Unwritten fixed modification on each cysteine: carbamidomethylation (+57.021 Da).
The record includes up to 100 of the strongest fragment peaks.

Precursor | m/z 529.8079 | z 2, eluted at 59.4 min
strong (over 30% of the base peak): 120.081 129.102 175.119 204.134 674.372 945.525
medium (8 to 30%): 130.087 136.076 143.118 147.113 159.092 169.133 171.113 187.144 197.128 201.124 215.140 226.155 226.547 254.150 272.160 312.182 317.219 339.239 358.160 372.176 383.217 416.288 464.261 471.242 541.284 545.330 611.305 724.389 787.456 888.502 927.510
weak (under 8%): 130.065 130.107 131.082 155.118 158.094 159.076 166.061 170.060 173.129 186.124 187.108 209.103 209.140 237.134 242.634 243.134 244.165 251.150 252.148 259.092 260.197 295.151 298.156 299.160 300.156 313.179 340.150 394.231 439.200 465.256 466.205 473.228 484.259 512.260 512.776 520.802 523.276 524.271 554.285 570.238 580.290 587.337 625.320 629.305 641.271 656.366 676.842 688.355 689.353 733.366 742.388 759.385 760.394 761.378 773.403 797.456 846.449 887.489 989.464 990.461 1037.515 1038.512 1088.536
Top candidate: LGTIEEVIGK (0.75); IGTIEEVLGK (0.25)
The sequence fits with Ile and with Leu.
Measured neutral mass: 1057.601 Da
Fragment matches (top candidate):
147.113 y1
204.134 y2
317.219 y3
416.288 y4
545.330 y5
674.372 y6
787.456 y7
394.231 y7^2+
888.502 y8
945.525 y9
171.113 b2
272.160 b3
129.102 y1-H2O
130.087 y1-NH3
186.124 y2-H2O
187.108 y2-NH3
656.366 y6-H2O
927.510 y9-H2O
464.261 y9-H2O^2+
254.150 b3-H2O
625.320 b6-H2O
724.389 b7-H2O
143.118 a2
244.165 a3
520.802 p-H2O^2+
340.150 internal-EEV-H2O
358.160 internal-EEV
372.176 internal-IEE
471.242 internal-IEEV
473.228 internal-TIEE
130.107 y1-H2O 13C

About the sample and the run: The origin of the sample is Fervidobacterium pennivorans DSM 9078. Sample details: strain: DSM 9078; genome: CP003260. Protein digestion was performed with trypsin. The instrument in this experiment was Orbitrap Exploris 480.